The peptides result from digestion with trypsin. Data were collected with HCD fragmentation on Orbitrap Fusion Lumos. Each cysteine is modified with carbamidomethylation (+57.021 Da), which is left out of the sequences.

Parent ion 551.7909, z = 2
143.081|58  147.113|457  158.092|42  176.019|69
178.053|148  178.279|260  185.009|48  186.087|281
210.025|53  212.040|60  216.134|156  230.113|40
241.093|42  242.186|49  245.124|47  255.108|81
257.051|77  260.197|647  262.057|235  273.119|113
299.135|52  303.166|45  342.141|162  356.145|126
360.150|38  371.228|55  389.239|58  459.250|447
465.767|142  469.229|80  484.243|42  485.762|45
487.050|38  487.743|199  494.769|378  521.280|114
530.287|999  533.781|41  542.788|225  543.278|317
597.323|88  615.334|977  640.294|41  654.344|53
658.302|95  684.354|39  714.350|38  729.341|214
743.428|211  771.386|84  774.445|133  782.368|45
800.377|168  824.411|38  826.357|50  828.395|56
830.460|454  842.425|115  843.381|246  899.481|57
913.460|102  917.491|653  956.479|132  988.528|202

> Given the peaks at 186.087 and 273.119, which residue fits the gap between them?
The peaks are 87.032 apart, matching serine (S) with residue mass 87.032.

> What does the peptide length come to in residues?
Residue count: 10.

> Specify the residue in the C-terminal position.
Lysine, K.

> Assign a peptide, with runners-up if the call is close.
[Carbamyl]-AASSKPEEIK
ID confidence: fairly high

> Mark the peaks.
615.334: y(5) | 917.491: y(8) | 260.197: y(2) | 147.113: y(1) | 830.460: y(7) | 459.250: y(8)^2 | 494.769: y(9)^2 | 543.278: prec-NH3^2 | 186.087: b(2) | 843.381: b(8) | 542.788: prec-H2O^2 | 743.428: y(6) | 988.528: y(9) | 342.141: b(4)-H2O | 216.134: int(SK) | 356.145: int(PEE) | 273.119: b(3) | 597.323: y(5)-H2O | 255.108: b(3)-H2O | 469.229: int(PEEI) | 389.239: y(3) | 899.481: y(8)-H2O | 371.228: y(3)-H2O | 826.357: b(8)-NH3 | 242.186: y(2)-H2O | 245.124: a(3) | 485.762: y(9)-H2O^2 | 303.166: int(SSK) | 158.092: a(2) | 484.243: int(KPEE) | 360.150: b(4)

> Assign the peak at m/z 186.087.
The ion b(2) accounts for m/z 186.087: the first 2 residues (AA), charge 1+.

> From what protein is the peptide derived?
Cyclin-T1 (CCNT1, O60563, Homo sapiens), residues 472 to 481.

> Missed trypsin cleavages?
There are none.

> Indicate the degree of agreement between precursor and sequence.
Against the calculated m/z of 551.7906, the error is +0.6 ppm.